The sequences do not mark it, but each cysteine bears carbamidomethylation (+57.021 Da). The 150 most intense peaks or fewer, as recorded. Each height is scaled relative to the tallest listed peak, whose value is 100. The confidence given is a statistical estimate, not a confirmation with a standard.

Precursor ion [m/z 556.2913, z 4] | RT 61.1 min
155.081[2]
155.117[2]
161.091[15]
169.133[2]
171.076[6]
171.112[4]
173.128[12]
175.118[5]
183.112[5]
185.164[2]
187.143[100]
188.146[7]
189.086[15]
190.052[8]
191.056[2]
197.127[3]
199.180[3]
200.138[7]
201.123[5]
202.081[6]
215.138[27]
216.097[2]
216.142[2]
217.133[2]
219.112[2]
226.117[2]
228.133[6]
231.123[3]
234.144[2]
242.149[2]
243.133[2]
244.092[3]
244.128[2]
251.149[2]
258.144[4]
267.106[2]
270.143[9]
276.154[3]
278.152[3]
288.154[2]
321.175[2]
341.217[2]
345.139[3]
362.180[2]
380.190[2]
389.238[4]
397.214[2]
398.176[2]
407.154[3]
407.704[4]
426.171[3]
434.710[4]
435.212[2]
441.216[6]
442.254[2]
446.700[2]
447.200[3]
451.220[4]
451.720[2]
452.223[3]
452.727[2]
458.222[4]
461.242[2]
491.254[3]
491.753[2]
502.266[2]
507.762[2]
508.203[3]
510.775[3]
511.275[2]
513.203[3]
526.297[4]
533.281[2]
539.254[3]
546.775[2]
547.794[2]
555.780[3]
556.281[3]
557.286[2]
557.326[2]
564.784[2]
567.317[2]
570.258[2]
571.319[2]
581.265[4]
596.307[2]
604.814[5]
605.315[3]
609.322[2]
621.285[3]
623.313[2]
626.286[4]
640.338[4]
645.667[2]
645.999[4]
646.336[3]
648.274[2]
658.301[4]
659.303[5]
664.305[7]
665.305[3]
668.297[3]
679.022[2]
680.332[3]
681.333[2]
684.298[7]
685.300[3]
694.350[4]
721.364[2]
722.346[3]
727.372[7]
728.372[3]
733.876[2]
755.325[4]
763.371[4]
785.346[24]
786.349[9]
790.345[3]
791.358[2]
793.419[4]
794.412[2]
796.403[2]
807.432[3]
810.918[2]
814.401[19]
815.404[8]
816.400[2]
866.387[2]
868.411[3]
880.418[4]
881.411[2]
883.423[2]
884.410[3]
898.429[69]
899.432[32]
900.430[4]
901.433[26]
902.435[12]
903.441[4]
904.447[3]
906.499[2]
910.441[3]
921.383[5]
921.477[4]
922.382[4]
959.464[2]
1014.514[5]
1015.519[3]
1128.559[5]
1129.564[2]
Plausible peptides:
  STVADKHELLNLSSSNHLEK, almost certain
Modified residues: none | Cleavages seen: 14 of 19 | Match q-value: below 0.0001 | Protein: Eukaryotic translation initiation factor 3 subunit H (EIF3H, A0A671X6M8) | Protein positions: 218-237 | Observed mass: 2221.136 Da | Residues whose order the peaks leave open: S1-T2, A4-K6, H7-E8, E19-K20
Peaks accounted for: {"161.09": "a2", "171.08": "b2-H2O", "189.09": "b2", "258.14": "y2-H2O", "270.14": "b3-H2O", "276.15": "y2", "288.15": "b3", "341.22": "internal LLN", "362.18": "internal HEL-H2O", "380.19": "internal HEL", "389.24": "y3", "407.70": "y7²⁺", "426.17": "internal SSNH", "434.71": "b8²⁺", "435.21": "b8²⁺ M+1", "451.22": "y8²⁺", "451.72": "y8²⁺ M+1", "452.22": "internal ADKH", "491.25": "b9²⁺", "491.75": "b9²⁺ M+1", "507.76": "y9²⁺", "526.30": "y4", "547.79": "b10²⁺", "564.78": "y10²⁺", "596.31": "b11-NH3²⁺", "604.81": "b11²⁺", "605.32": "b11²⁺ M+1", "623.31": "y5-NH3", "640.34": "y5", "645.67": "y17³⁺", "646.00": "y17³⁺ M+1", "646.34": "y17³⁺ M+2", "721.36": "b7-H2O", "722.35": "b7-NH3", "727.37": "y6", "728.37": "y6 M+1", "733.88": "y13-NH3²⁺", "810.92": "y14²⁺", "814.40": "y7", "815.40": "y7 M+1", "868.41": "b8", "883.42": "y8-H2O", "884.41": "y8-NH3", "901.43": "y8", "902.44": "y8 M+1", "903.44": "y8 M+2", "904.45": "y8 M+3", "1014.51": "y9", "1015.52": "y9 M+1", "1128.56": "y10", "1129.56": "y10 M+1"}

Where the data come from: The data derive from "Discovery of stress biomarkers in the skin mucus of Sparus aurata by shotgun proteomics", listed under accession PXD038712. Sample: Sparus aurata. The sample: material: skin mucus; treatment: hypoxia. Proteins were proteolysed with trypsin. What were the spectra measured on? Q Exactive.